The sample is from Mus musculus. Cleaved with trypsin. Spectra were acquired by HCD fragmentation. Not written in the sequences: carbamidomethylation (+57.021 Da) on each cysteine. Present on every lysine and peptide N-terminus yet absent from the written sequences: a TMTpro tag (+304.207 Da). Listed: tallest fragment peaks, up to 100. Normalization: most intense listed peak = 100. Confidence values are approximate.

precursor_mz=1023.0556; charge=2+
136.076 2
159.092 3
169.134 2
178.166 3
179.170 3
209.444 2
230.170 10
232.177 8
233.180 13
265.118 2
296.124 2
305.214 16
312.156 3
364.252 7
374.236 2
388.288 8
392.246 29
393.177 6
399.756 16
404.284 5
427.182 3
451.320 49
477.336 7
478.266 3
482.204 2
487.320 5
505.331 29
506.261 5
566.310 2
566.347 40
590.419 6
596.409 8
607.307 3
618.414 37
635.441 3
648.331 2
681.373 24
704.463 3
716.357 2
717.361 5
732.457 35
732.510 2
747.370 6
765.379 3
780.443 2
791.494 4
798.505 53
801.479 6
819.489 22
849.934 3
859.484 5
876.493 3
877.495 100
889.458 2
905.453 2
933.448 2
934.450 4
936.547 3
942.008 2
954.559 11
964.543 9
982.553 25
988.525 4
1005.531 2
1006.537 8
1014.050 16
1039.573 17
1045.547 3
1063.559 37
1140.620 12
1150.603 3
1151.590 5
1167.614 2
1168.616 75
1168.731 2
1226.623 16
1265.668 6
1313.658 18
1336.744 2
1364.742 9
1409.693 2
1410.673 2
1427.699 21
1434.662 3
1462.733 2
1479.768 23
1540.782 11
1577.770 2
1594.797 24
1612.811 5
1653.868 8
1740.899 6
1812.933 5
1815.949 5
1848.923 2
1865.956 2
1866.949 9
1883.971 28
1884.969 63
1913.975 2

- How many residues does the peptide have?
  Residue count: 13.

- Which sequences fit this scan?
  1. SLLNSYGEPVDDK | 0.99

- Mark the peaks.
  136.08: Imm-Y, 305.21: cleaved tag, 312.16: int PVD, 364.25: a1, 392.25: b1, 427.18: int PVDD, 451.32: y1, 477.34: a2, 487.32: b2-H2O, 505.33: b2, 566.35: y2, 590.42: a3, 618.41: b3, 648.33: y9-H2O^2+, 681.37: y3, 704.46: a4, 732.46: b4, 780.44: y4, 791.49: a5, 801.48: b5-H2O, 819.49: b5, 859.48: y5-H2O, 877.50: y5, 954.56: a6, 964.54: b6-H2O, 982.55: b6, 988.53: y6-H2O, 1006.54: y6, 1014.05: prec-H2O^2+, 1039.57: b7, 1045.55: y7-H2O, 1063.56: y7, 1140.62: a8, 1150.60: b8-H2O, 1151.59: b8-NH3, 1168.62: b8, 1226.62: y8, 1265.67: b9, 1313.66: y9, 1336.74: a10, 1364.74: b10, 1409.69: y10-H2O, 1410.67: y10-NH3, 1427.70: y10, 1462.73: b11-NH3, 1479.77: b11, 1540.78: y11, 1577.77: b12-NH3, 1594.80: b12, 1653.87: y12

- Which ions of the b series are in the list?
  b1, b2, b3, b4, b5, b6, b7, b8, b9, b10, b11 and b12.

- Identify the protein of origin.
  Dynamin-1-like protein (Dnm1l, Q8K1M6), residues 317 to 329.

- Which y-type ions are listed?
  y1, y2, y3, y4, y5, y6, y7, y8, y9, y10, y11 and y12.

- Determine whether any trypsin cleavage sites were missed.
  No missed sites.